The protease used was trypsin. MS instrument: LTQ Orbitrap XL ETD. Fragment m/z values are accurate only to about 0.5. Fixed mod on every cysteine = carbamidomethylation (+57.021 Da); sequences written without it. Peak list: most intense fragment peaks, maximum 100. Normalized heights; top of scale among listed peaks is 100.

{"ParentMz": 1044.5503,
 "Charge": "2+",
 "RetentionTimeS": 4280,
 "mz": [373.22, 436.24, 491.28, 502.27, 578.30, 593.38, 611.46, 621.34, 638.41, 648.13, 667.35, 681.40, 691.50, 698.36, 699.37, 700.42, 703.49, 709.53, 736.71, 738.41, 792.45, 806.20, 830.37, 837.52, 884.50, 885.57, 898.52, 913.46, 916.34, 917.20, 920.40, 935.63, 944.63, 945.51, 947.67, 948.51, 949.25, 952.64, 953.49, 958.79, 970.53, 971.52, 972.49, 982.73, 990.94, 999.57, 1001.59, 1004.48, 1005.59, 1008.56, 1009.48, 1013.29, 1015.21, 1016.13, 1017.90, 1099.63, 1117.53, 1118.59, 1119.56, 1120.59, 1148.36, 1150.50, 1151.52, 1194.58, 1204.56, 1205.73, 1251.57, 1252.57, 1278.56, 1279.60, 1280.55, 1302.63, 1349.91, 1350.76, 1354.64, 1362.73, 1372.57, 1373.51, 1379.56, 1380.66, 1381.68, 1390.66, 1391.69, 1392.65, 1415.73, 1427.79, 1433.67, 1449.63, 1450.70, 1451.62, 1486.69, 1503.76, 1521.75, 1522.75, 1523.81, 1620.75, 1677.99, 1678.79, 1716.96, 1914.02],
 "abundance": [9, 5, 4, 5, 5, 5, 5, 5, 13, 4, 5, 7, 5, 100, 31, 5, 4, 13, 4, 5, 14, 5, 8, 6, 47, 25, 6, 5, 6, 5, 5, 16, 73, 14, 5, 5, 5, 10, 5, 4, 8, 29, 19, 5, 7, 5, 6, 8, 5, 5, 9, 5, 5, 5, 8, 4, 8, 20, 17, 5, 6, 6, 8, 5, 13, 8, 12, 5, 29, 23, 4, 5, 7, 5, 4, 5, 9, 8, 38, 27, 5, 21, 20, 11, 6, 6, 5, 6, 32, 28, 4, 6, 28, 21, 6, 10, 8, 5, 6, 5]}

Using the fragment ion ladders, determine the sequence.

Precursor record: m/z 1044.5503 | charge 2+ | neutral mass 2087.086 Da.

y series read C-terminus first; origin at water plus a proton (19.018):
y? 373.22: +354.20 = a gap (residues unknown)
y? 502.27: +129.05 = E
y? 698.36: +196.09 = possibly P + V (order not shown)
y? 884.50: +186.14 = W
y? 971.52: +87.02 = S
y? 1118.59: +147.07 = F
y? 1278.56: +159.97 = C(+57.02)
y? 1379.56: +101.00 = T
y? 1450.70: +71.14 = A
y? 1521.75: +71.05 = A
y? 1620.75: +99.00 = V
y? 1677.99: +57.24 = G
From: last y ion; to: whole peptide (MH+); difference: 410.10 = a gap (residues unknown)

b series, read from the N-terminus, starting from a proton (1.007):
b? 638.41: +637.40 = a gap (residues unknown)
b? 709.53: +71.12 = A
b? 970.53: +261.00 = possibly C(+57.02) + T, or F + N, or M(+15.99) + N (order not shown)
b? 1117.53: +147.00 = F
b? 1204.56: +87.03 = S
b? 1390.66: +186.10 = W
b? 1914.02: +523.36 = a gap (residues unknown)
Going from the last b ion to the whole peptide (MH+ minus water): 156.06 = R

Between the cleavages of b 1914.02 and y 373.22, by the precursor mass: 198.14 = possibly P + T, or V + V (order not shown)

Reading, N- to C-terminus: (410.10 Da)GVAATCFSW(196.09 Da)E(198.14 Da)R (unresolved stretches are given as masses).

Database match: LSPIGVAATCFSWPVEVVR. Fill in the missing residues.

410.10: LSPI, 410.253 by calculation
196.09: PV, 196.121 by calculation
198.14: VV, 198.137 by calculation
Peptide mass: 2087.087 Da (calculated).

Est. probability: 99%
Annotated peaks: y3 373.22, y4 502.27, y6 698.36, y7 884.50, y8 971.52, y9 1118.59, y10 1278.56, y11 1379.56, y12 1450.70, y13 1521.75, y14 1620.75, y15 1677.99, y17++ 944.63, b7 638.41, b8 709.53, b10 970.53, b11 1117.53, b12 1204.56, b13 1390.66, b18 1914.02, y12-NH3 1433.67, y13-H2O 1503.76, y17-H2O++ 935.63, b8-H2O 691.50, b9-H2O 792.45, b11-H2O 1099.63, b13-H2O 1372.57, y6 isotope 699.37, y7 isotope 885.57, y8 isotope 972.49, y9 isotope 1119.56, b12 isotope 1205.73, y10 isotope 1279.60, b13-H2O isotope 1373.51, y11 isotope 1380.66, b13 isotope 1391.69, y12 isotope 1451.62, y13 isotope 1522.75, y15 isotope 1678.79